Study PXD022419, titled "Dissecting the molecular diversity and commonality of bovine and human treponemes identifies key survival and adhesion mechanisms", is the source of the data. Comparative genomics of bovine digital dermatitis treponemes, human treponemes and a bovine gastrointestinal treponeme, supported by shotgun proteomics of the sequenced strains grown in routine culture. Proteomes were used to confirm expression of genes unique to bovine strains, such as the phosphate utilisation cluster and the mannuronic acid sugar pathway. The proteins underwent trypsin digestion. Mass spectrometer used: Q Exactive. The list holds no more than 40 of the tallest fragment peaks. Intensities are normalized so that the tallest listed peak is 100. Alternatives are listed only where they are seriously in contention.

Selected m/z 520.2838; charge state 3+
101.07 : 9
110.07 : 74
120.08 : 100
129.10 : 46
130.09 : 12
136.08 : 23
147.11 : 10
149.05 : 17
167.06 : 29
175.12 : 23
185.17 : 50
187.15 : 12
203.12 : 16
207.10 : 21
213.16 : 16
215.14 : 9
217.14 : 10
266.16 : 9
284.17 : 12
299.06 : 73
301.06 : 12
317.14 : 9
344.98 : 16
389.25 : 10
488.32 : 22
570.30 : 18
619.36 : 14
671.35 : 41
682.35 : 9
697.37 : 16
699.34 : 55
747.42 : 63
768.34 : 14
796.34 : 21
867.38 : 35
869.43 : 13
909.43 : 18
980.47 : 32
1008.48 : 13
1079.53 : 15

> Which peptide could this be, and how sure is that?
LREGNEIGAMVTLR
Assignment confidence: 99%

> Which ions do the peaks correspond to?
175.12 is y1, 389.25 is y3, 488.32 is y4, 619.36 is y5, 747.42 is y7, 570.30 is b5, 699.34 is b6, 671.35 is a6

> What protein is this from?
Large ribosomal subunit protein uL5 (rplE, A0A0B7GX58, Treponema phagedenis), residues 83 to 96.

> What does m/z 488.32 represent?
m/z 488.32 corresponds to y4, i.e. the last 4 residues (VTLR), charge 1+.

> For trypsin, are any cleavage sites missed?
Missed after R2; count 1.